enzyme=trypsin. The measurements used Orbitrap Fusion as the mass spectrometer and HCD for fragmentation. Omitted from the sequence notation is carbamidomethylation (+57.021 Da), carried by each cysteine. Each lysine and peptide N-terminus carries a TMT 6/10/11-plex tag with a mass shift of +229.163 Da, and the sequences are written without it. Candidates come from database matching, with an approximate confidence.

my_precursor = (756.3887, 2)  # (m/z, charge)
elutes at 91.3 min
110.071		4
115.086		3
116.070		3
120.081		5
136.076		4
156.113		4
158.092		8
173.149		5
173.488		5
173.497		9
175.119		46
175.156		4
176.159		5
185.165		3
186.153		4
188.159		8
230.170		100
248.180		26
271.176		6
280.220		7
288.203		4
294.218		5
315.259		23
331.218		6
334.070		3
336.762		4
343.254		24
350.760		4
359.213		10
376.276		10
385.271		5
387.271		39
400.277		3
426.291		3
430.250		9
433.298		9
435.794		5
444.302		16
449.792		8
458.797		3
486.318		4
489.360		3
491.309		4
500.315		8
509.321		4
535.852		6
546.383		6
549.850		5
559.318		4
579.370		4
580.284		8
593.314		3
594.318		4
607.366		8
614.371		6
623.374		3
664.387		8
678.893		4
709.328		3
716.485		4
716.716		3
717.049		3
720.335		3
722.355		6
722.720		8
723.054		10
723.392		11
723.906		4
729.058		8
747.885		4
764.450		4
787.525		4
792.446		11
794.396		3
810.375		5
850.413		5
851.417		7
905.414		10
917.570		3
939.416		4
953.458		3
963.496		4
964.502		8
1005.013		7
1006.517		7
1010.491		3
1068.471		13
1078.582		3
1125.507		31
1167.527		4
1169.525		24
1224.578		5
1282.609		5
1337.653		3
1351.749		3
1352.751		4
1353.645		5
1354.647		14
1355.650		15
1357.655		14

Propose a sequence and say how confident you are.
ITYGQ[+0.9840]CGDVLR
Estimated confidence: 0.90

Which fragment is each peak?
m/z 136.08: Y immonium
m/z 158.09: y1-17
m/z 175.12: y1
m/z 230.17: intact tag
m/z 271.18: y2-17
m/z 288.20: y2
m/z 315.26: a1
m/z 343.25: b1
m/z 387.27: y3
m/z 426.29: b2-18
m/z 444.30: b2
m/z 559.32: y5
m/z 579.37: a3
m/z 607.37: b3
m/z 664.39: b4
m/z 905.41: y8
m/z 953.46: b6
m/z 1068.47: y9
m/z 1125.51: b8
m/z 1169.53: y10
m/z 1224.58: b9
m/z 1337.65: b10

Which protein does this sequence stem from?
Myosin light chain 4 (MYL4, F1RRT2), residues 73 to 83 (not unique: other genes encoding it, 5).